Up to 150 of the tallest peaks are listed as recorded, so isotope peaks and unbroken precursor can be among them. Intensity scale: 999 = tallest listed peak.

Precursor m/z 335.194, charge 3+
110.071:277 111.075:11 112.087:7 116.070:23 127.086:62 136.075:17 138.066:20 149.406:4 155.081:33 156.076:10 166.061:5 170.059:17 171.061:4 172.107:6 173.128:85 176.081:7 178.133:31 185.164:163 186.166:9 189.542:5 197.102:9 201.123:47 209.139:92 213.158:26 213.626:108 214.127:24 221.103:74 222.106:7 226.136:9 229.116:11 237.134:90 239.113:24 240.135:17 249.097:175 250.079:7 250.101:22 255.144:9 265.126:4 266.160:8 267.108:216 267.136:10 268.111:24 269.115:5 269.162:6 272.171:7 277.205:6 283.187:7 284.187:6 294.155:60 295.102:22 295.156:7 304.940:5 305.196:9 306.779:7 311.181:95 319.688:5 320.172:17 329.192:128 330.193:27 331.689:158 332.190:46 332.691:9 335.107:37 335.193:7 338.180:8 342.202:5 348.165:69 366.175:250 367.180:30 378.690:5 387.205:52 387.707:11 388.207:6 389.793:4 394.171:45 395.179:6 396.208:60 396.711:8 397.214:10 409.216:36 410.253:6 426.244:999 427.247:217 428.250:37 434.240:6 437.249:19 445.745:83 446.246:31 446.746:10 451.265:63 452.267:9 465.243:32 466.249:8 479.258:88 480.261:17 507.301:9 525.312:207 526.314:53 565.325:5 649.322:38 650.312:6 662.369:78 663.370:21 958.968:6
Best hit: LVEHVPGRP
Posterior probability: 0.99
Elemental formula: C45H74N14O12; Calculated mass: 1002.5611 Da; Bonds covered: 8 of 8; From protein: Laminin subunit alpha-1 (LAMA1, P25391); Location: 52-60; Organism: Homo sapiens; Observed mass: 1002.560 Da; Residues whose order the peaks leave open: none
Assignments: 426.244 (y4); 110.071 (imm. H); 366.175 (int(VEH)); 427.247 (y4 iso1); 267.108 (int(EH)); 525.312 (y5); 249.097 (int(EH-H2O)); 185.164 (a2); 331.689 (y6²⁺); 329.192 (y3); 213.626 (y4²⁺); 311.181 (y3-H2O); 209.139 (int(HV-CO)); 237.134 (int(HV)); 479.258 (b4); 445.745 (y8²⁺); 662.369 (y6); 348.165 (int(VEH-H2O)); 451.265 (a4); 127.086 (int(PG-CO)); 396.208 (y7²⁺); 526.314 (y5 iso1); 387.205 (y7-H2O²⁺); 201.123 (int(VE-CO)); 332.190 (y6²⁺ iso1); 428.250 (y4 iso2); 409.216 (y4-NH3); 155.081 (int(PG)); 465.243 (int(VEHV)); 446.246 (y8²⁺ iso1); 367.180 (int(VEH) iso1); 330.193 (y3 iso1); 213.158 (b2); 239.113 (int(EH-CO)); 214.127 (int(GR)); 268.111 (int(EH) iso1); 116.070 (y1); 250.101 (int(EH-H2O) iso1); 663.370 (y6 iso1); 480.261 (b4 iso1); 240.135 (b4²⁺); 229.116 (int(VE)); 387.707 (y7-H2O²⁺ iso1); 111.075 (imm. H iso1); 446.746 (y8²⁺ iso2); 255.144 (y2-NH3); 452.267 (a4 iso1); 186.166 (a2 iso1); 332.691 (y6²⁺ iso2); 396.711 (y7²⁺ iso1); 466.249 (int(VEHV) iso1); 272.171 (y2); 335.193 (precursor³⁺); 112.087 (imm. R-NH3); 388.207 (y7-H2O²⁺ iso2); 342.202 (b3); 269.115 (int(EH) iso2)

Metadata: Sample origin: Homo sapiens. Sample details: material: cultured cells; method: SILAC triplex (light, medium, heavy), Q Exactive HCD DDA; mixed cell types: embryonic stem cells, embryonic stem cell-derived MSC, bone marrow-derived MSC; extract: chromatin-bound protein fraction; fraction: 8. Spectra were acquired by HCD fragmentation.